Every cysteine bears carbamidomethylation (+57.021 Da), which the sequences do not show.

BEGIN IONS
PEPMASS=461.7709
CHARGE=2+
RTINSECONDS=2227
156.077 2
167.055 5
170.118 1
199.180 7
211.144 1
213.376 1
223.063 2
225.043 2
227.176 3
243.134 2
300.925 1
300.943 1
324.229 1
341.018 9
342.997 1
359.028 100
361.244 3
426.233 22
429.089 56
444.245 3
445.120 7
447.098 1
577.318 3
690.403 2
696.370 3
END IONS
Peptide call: no confident match

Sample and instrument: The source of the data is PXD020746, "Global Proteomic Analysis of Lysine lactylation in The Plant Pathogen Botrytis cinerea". Experimental condition: organism: Botrytis cinerea; strain: B05.10; material: mycelium; genotype: wild type; medium: YEPD; extract: anti-lactyllysine enriched tryptic peptides. Digestion protease: trypsin. How were the spectra acquired? On Q Exactive HF, using HCD.